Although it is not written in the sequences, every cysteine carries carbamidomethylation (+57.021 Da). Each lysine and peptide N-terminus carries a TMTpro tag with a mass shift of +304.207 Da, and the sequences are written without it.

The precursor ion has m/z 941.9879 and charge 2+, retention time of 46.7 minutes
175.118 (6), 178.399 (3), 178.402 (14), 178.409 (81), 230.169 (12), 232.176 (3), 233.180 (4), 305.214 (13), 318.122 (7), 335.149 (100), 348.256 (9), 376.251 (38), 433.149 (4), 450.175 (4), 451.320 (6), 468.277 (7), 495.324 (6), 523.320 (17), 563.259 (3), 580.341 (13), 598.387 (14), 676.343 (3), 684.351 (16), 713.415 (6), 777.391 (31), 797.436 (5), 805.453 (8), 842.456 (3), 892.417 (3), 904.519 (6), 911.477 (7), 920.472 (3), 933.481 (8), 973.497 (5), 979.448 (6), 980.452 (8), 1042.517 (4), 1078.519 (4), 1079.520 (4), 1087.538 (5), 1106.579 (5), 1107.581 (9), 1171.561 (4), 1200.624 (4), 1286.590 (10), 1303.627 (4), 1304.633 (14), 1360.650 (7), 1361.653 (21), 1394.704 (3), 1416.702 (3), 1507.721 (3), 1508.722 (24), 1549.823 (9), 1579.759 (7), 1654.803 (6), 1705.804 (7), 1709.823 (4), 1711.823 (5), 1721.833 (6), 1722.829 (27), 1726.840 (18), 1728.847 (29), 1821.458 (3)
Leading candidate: AFGPQVSDTLLDCR
Probability: 0.99
Other candidates: none
PTMs: only the fixed ones
Chemical formula: C75[13C]7H132N20[15N]2O26S
Theoretical neutral mass: 1881.9579 Da
Precursor error: +1.8 ppm
Intensity explained: 43%
Bond coverage: 12 of 13
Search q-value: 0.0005
Neutral mass: 1881.961 Da
Specificity: one end was not made by the enzyme
Order not fixed by the main ion series: P4-Q5
Annotation: 175.118 is y1, 305.214 is cleaved tag, 318.122 is y2-17, 335.149 is y2, 348.256 is a1, 376.251 is b1, 433.149 is y3-17, 450.175 is y3, 495.324 is a2, 523.320 is b2, 563.259 is y4, 580.341 is b3, 676.343 is y5, 777.391 is y6, 805.453 is b5, 892.417 is y7, 904.519 is b6, 979.448 is y8, 1078.519 is y9, 1079.520 is y9 isotope, 1106.579 is b8, 1286.590 is y11-17, 1303.627 is y11, 1360.650 is y12, 1507.721 is y13

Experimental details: Taxonomy: Homo sapiens. Enzyme: trypsin. The measurements used Orbitrap Fusion Lumos as the mass spectrometer and HCD for fragmentation.